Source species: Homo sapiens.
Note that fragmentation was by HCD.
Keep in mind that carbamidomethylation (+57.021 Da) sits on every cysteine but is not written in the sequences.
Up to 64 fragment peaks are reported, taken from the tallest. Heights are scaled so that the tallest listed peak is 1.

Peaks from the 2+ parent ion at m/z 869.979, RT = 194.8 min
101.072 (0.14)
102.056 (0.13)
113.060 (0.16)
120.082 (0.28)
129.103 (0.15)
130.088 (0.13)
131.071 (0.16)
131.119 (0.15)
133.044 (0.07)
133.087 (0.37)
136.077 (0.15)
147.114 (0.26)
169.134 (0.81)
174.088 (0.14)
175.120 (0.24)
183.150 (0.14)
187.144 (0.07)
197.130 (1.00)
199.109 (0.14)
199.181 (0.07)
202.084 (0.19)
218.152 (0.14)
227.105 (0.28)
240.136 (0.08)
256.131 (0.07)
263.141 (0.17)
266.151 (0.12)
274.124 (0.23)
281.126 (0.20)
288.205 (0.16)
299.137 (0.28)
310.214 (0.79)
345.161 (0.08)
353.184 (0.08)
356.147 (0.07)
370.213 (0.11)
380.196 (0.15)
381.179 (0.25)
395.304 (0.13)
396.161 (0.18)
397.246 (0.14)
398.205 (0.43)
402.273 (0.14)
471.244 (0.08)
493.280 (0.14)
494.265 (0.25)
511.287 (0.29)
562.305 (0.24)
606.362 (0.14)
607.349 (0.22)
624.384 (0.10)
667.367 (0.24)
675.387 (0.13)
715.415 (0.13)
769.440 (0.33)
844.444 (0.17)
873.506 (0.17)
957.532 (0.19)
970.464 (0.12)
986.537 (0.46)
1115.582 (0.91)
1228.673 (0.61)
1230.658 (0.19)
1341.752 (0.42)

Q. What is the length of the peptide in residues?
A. 16 residues long.

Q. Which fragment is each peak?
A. 147.11 [y1 +K], 218.15 [y2 +A], 402.27 [y4 +AL], 562.31 [y5 +C], 675.39 [y6 +L], 986.54 [y9 +DPV], 1115.58 [y10 +E], 1228.67 [y11 +L], 1341.75 [y12 +L], 769.44 [y14^2+ +PV], 202.08 [b2 +NS], 299.14 [b3 +P], 398.21 [b4 +V], 511.29 [b5 +L], 129.10 [y1-H2O], 130.09 [y1-NH3], 281.13 [b3-H2O], 380.20 [b4-H2O], 381.18 [b4-NH3], 493.28 [b5-H2O], 494.27 [b5-NH3], 606.36 [b6-H2O], 607.35 [b6-NH3], 174.09 [a2], 370.21 [a4], 169.13 [PV-CO internal], 197.13 [PV internal], 274.12 [LC internal], 310.21 [PVL internal], 345.16 [LCA internal], 397.25 [SPVL internal], 471.24 [LLED internal], 667.37 [PVLLED internal], 102.06 [imm E], 133.04 [imm C(cam)]

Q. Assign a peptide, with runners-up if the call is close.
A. NSPVLLEDPVLCALAK, probability 0.99

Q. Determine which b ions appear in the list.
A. b2, b3, b4 and b5.